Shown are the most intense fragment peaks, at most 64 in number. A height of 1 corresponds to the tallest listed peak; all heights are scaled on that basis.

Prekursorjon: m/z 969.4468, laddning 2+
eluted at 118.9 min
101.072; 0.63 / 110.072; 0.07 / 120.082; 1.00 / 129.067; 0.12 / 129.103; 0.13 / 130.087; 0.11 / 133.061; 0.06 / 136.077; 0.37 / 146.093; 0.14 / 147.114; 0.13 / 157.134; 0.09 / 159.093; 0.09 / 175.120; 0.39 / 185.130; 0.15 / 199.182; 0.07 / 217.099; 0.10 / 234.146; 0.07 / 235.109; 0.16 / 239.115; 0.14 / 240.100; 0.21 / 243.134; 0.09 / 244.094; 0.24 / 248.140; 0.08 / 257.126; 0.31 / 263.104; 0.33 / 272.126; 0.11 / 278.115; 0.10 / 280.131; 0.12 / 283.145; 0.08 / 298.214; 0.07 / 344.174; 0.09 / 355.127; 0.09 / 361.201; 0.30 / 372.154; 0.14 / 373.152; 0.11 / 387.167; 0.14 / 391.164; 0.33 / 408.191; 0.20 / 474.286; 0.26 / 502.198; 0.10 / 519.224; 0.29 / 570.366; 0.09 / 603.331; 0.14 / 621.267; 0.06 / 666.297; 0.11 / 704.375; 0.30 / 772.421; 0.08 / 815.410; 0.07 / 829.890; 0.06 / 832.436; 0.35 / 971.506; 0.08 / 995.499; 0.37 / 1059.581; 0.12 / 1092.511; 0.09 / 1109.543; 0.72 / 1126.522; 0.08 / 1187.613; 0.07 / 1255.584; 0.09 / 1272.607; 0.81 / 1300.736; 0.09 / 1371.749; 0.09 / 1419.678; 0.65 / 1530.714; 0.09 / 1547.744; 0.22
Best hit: FDQQFYNYQTELWR (prob. 99%)
Modifications: none; Chemical formula: C91H120N22O26; Explained intensity: 74%; Cleavages seen: 12 of 13; Protein match: Large ribosomal subunit protein mL46 (CAALFM_C500820WA, Q59X93); Protein's organism: Candida albicans; Observed mass: 1936.879 Da; Order not shown by the fragments: F1-D2
Peaks accounted for: {"imm(F)": 120.082, "y9": 1272.607, "y8": 1109.543, "y10": 1419.678, "imm(Q)": 101.072, "y1": 175.120, "imm(Y)": 136.077, "y7": 995.499, "y6": 832.436, "b2": 263.104, "b3": 391.164, "int. QQ": 257.126, "y5": 704.375, "y2": 361.201, "b4": 519.224, "y3": 474.286, "int. DQ": 244.094, "y11": 1547.744, "a2": 235.109, "y4": 603.331, "int. DQQ": 372.154, "b3-H2O": 373.152, "b5": 666.297, "int. YN": 278.115, "b4-NH3": 502.198, "y2-NH3": 344.174, "imm(W)": 159.093, "y8-NH3": 1092.511, "int. EL": 243.134, "y9-NH3": 1255.584, "y11-NH3": 1530.714, "y6-NH3": 815.410, "y12-NH3++": 829.890}

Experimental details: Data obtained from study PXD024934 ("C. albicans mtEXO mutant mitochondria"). The sample is from Candida albicans. Sample conditions: material: isolated mitochondria; extract: FASP trypsin digest. Digested with trypsin. Fragmentation: HCD; instrument: LTQ Orbitrap Elite.